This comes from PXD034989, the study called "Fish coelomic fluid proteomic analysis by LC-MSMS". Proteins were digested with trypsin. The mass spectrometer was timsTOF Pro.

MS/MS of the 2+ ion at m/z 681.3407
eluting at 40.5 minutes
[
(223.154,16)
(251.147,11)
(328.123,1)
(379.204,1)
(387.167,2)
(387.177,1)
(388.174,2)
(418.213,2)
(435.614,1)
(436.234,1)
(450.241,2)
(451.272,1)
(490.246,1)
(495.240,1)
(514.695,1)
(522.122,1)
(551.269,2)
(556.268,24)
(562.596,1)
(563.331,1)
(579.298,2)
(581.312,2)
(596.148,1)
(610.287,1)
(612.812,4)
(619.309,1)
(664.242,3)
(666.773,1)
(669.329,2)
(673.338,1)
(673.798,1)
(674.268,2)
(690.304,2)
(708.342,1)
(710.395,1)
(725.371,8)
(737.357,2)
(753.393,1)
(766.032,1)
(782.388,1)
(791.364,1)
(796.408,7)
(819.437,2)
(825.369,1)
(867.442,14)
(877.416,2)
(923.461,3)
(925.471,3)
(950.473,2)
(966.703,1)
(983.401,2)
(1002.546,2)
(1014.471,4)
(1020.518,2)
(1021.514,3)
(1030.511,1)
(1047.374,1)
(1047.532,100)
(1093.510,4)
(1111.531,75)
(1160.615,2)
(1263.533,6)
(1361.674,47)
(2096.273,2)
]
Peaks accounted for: y10-CH4SO 1047.532 | y10 1111.531 | p 1361.674 | y10^2+ 556.268 | a2 223.154 | y8 867.442 | b2 251.147 | y6 725.371 | y7 796.408 | y11^2+ 612.812 | y9 1014.471 | y4 450.241 | y9-CH4SO 950.473 | internal-PM[Oxidation]AA 387.167 | y11-CH4SO 1160.615 | b4 495.240 | y3 379.204 | y6-NH3 708.342 | b6-H2O 619.309
Suggested sequence: HIPM[Oxidation]AAFQAGFR
Estimated confidence: 99%
Mods: oxidation on M4
Calculated monoisotopic mass: 1360.6710 Da
Explained intensity: 80%
Bonds covered: 8 of 11
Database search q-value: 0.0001